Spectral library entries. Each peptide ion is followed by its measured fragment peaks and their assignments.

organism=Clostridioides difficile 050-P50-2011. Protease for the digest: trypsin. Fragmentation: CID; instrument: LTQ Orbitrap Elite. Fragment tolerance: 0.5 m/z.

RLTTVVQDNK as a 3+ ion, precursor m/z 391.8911
- 210.10,"39"
- 244.19,"56" "y2-NH3"
- 252.60,"122" "y4++"
- 261.15,"63" "y2"
- 272.21,"99"
- 277.19,"284" "b5-H2O++"
- 279.09,"64"
- 286.30,"159" "b5++"
- 293.52,"75"
- 302.21,"738" "y5++"
- 326.94,"39"
- 335.79,"657" "b6++"
- 351.70,"87" "y6++"
- 364.20,"87"
- 371.24,"128" "b3"
- 373.24,"114"
- 374.20,"166"
- 375.25,"107"
- 376.15,"203" "y3"
- 377.23,"68" "y3 iso1"
- 380.02,"209"
- 382.40,"122"
- 383.35,"69"
- 399.71,"44" "b7++"
- 454.26,"138" "b4-H2O"
- 472.31,"304" "b4"
- 473.42,"38" "b4 iso1"
- 480.46,"46"
- 487.18,"56" "y4-NH3"
- 504.19,"956" "y4"
- 505.20,"142" "y4 iso1"
- 508.82,"295"
- 552.35,"94"
- 557.30,"98"
- 571.35,"999" "b5"
- 572.34,"193" "b5 iso1"
- 586.37,"46" "y5-NH3"
- 603.30,"544" "y5"
- 604.27,"104" "y5 iso1"
- 670.45,"84" "b6"
Probability: 0.99